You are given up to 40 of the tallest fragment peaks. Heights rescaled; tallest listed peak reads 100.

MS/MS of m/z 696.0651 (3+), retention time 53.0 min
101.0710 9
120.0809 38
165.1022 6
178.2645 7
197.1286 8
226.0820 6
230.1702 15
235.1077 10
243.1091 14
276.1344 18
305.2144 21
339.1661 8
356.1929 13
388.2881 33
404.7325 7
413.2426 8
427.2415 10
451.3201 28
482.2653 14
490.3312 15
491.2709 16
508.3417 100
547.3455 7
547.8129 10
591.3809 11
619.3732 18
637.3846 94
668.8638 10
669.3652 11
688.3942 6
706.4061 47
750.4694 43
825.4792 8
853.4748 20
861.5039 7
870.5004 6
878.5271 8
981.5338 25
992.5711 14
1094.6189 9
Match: K[TMTpro]GTDFQLNQLEGK[TMTpro]
Estimated confidence: 0.95
Modifications: a TMTpro tag on K1 and a TMTpro tag on K13
Elemental formula: C80[13C]14H154N20[15N]4O28
Calculated monoisotopic mass: 2085.1715 Da
Mass error: +0.9 ppm
Bonds covered: 11 of 12
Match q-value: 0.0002
Order taken from the database: K1-G2
Ion assignments:
101.0710 9 Q immonium
120.0809 38 F immonium
165.1022 6 ?
178.2645 7 ?
197.1286 8 ?
226.0820 6 ?
230.1702 15 ?
235.1077 10 ?
243.1091 14 internal-NQ
276.1344 18 internal-FQ
305.2144 21 cleaved tag
339.1661 8 ?
356.1929 13 internal-QLN
388.2881 33 ?
404.7325 7 ?
413.2426 8 ?
427.2415 10 b5^2
451.3201 28 y1
482.2653 14 b6-H2O^2
490.3312 15 b2
491.2709 16 b6^2
508.3417 100 y2
547.3455 7 ?
547.8129 10 b7^2
591.3809 11 b3
619.3732 18 y3-H2O
637.3846 94 y3
668.8638 10 b9^2
669.3652 11 b9^2 iso1
688.3942 6 b4-H2O
706.4061 47 b4
750.4694 43 y4
825.4792 8 a5
853.4748 20 b5
861.5039 7 y5-NH3
870.5004 6 ?
878.5271 8 y5
981.5338 25 b6
992.5711 14 y6
1094.6189 9 b7

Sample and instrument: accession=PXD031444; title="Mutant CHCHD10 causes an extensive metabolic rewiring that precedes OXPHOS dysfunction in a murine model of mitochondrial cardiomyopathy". Sampled organism(s): Mus musculus. The proteins had been digested by trypsin. These are HCD spectra acquired on Orbitrap Fusion Lumos.